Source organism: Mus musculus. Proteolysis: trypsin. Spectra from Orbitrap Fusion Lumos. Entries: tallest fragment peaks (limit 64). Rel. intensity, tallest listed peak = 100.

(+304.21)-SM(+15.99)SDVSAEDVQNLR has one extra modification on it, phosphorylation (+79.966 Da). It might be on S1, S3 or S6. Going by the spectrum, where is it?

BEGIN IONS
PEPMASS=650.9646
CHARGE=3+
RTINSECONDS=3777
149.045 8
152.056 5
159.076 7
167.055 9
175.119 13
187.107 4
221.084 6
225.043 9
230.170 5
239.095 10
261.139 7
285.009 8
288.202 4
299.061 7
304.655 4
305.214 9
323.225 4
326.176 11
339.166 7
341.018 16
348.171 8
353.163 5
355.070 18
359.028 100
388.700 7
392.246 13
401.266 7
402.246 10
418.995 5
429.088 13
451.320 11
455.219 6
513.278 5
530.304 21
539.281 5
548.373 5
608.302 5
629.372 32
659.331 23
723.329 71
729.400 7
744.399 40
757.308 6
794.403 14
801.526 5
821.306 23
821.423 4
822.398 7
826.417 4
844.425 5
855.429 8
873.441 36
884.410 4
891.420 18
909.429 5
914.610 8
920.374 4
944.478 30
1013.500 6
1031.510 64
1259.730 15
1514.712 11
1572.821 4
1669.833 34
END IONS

The modified site is S3, giving (+304.21)-SM(+15.99)S(+79.97)DVSAEDVQNLR. Ion evidence (b1 at 392.246 and b2 at 539.281) fits S3, not S1. Placement on S3 fits b4 at 821.306, b5 at 920.374 and y9 at 1031.510; placement on S6 does not.

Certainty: almost certain, 99%
Fragment annotation: {"159.076": "internal-SA", "175.119": "y1", "187.107": "internal-VS", "288.202": "y2", "305.214": "intact tag", "392.246": "b1", "402.246": "y3", "513.278": "y4-NH3", "530.304": "y4", "539.281": "b2", "608.302": "b3-H3PO4", "629.372": "y5", "723.329": "b4-H3PO4", "744.399": "y6", "757.308": "b4-CH4SO", "821.306": "b4", "822.398": "b5-H3PO4", "855.429": "y7-H2O", "873.441": "y7", "909.429": "b6-H3PO4", "920.374": "b5", "944.478": "y8", "1013.500": "y9-H2O", "1031.510": "y9"}